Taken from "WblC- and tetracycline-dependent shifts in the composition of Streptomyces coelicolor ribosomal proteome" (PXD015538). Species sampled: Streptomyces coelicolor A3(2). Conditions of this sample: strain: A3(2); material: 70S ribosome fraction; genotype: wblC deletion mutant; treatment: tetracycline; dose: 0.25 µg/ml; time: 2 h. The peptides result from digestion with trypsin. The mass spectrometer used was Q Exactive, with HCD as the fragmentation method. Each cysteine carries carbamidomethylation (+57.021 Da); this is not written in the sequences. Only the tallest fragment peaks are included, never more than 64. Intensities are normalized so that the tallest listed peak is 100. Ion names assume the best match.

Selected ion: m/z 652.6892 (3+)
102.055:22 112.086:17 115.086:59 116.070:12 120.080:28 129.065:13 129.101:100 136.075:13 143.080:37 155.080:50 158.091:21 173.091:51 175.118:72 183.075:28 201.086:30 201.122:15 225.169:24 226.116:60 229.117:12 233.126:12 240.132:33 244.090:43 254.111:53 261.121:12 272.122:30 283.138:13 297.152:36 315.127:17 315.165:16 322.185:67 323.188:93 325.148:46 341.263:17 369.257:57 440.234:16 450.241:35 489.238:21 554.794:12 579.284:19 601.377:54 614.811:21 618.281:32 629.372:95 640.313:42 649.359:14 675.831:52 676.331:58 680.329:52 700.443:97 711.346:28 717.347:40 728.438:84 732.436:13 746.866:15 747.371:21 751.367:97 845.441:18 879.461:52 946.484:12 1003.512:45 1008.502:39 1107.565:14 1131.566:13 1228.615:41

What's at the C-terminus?
It is arginine (R).

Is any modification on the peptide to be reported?
None.

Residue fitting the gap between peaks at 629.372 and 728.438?
A residue mass of 99.068, that of valine (V), matches the observed gap of 99.066.

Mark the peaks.
175.118 = y1 +R, 489.238 = y4 +QGE, 618.281 = y5 +E, 717.347 = y6 +V, 845.441 = y7 +K, 946.484 = y8 +T, 1003.512 = y9 +G, 1131.566 = y10 +Q, 1228.615 = y11 +P, 614.811 = y11++, 369.257 = b3 +RIV, 629.372 = b5 +PY, 728.438 = b6 +V, 158.091 = y1-NH3, 341.263 = a3, 601.377 = a5, 700.443 = a6, 283.138 = int. PQG, 315.127 = int. EQG, 102.055 = imm(E), 112.086 = imm(R-NH3), 136.075 = imm(Y)

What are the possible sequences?
RIVPYVPQGTKVEQGER
Match probability: 0.99
Could also be: none

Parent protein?
Phosphatidylserine decarboxylase proenzyme (psd, Q9ZBK6), residues 164 to 180.

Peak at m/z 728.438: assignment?
You are looking at b6 at m/z 728.438, which corresponds to the first 6 residues (RIVPYV), charge 1+.

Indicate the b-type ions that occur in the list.
b3, b5 and b6.

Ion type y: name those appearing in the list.
y1, y4, y5, y6, y7, y8, y9, y10 and y11.